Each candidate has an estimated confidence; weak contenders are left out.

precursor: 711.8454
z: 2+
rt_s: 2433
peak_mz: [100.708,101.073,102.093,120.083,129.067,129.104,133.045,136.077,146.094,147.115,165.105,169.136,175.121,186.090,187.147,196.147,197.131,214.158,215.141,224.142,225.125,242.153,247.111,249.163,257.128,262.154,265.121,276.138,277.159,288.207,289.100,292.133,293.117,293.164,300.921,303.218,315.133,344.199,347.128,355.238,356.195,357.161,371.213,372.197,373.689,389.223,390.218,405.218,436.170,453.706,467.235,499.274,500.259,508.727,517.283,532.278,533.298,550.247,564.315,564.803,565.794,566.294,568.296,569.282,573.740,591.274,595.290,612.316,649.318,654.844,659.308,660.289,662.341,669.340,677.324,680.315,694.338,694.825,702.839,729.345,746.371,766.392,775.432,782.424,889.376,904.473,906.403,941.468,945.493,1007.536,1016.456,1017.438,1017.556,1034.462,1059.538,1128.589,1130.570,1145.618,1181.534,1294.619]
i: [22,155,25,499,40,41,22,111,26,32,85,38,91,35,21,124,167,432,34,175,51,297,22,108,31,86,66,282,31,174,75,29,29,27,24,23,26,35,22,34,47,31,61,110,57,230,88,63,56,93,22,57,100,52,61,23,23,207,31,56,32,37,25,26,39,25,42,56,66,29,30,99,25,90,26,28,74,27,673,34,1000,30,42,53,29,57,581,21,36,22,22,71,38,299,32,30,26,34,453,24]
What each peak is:
101.07	a1
120.08	imm(F)
133.05	imm(C(cam))
169.14	internal-PV-28
175.12	y1
197.13	internal-PV
214.16	a2
224.14	b2-18
225.13	b2-17
242.15	b2
262.15	y2
276.14	internal-FQ
289.10	internal-QC(+57.02)
357.16	internal-C(+57.02)PV
371.21	b3-18
372.20	b3-17
373.69	y6(2+)
389.22	b3
390.22	y3
436.17	internal-FQC(+57.02)
453.71	y7(2+)
499.27	b4-18
500.26	b4-17
508.73	y8-18(2+)
517.28	b4
550.25	y4
591.27	y9(2+)
649.32	y5
659.31	b5-18
660.29	b5-17
702.84	precursor-18(2+)
729.35	y6-17
746.37	y6
889.38	y7-17
906.40	y7
1016.46	y8-18
1017.44	y8-17
1034.46	y8
1181.53	y9
1294.62	y10
Top hit: QLFQC(+57.02)PVC(+57.02)QSR (confidence 99%)
PTMs: carbamidomethylation on C5 and carbamidomethylation on C8; Chemical formula: C59H95N19O18S2; Theoretical neutral mass: 1421.6544 Da; Mass error: +15.4 ppm; Share of listed intensity explained: 73%; Backbone bonds with an ion: 10 of 10; Protein: Methyltransferase domain-containing protein (RAK27_15500, A0AAW9JT87); Residues: 16-26; Observed mass: 1421.676 Da
Apparently also in the isolation window: LYQLELEEKEK/2 at m/z 711.39, with y1 147.12, b2 277.16, b3 405.22, y4 533.30, y5 662.34, y6 775.43, y7 904.47, y8 1017.56, y9 1145.62

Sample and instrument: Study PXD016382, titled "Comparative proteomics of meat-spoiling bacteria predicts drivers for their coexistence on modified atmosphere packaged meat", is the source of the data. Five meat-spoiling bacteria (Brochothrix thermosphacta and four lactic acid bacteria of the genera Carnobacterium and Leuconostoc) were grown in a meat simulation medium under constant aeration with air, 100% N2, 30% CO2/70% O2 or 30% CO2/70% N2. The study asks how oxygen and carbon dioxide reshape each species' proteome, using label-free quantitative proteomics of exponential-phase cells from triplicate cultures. Proteolysis was carried out with trypsin. Instrument: Q Exactive HF-X, HCD.